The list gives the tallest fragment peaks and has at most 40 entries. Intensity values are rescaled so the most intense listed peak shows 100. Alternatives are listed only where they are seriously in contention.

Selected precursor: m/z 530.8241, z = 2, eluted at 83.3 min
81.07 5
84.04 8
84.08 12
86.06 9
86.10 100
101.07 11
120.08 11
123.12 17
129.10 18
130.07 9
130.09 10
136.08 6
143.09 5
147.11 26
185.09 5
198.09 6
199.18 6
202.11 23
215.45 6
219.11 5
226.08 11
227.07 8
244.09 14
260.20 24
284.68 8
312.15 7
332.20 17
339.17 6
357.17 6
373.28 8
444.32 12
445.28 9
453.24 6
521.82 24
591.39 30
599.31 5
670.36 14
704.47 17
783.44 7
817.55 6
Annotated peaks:
- 147.11: y1
- 260.20: y2
- 373.28: y3
- 444.32: y4
- 591.39: y5
- 704.47: y6
- 817.55: y7
- 244.09: b2
- 357.17: b3
- 129.10: y1-H2O
- 130.09: y1-NH3
- 226.08: b2-H2O
- 227.07: b2-NH3
- 339.17: b3-H2O
- 453.24: b4-NH3
- 599.31: b5-H2O
- 670.36: b6-H2O
- 783.44: b7-H2O
- 101.07: a1
- 521.82: precursor-H2O²⁺
- 219.11: internal-FA
- 332.20: internal-IFA
- 84.04: imm(Q-NH3)
- 84.08: imm(K-NH3)
- 86.10: imm(L/I)
- 120.08: imm(F)
Match: QDIIFAILK
ID confidence: fair, 70%
Could also be: QDIIFALLK (speculative, 30%)
Mass alone cannot separate the I and L versions.
Measured neutral mass: 1059.634 Da

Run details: Proteolysis: trypsin. Run on Q Exactive HF-X, fragmented with HCD.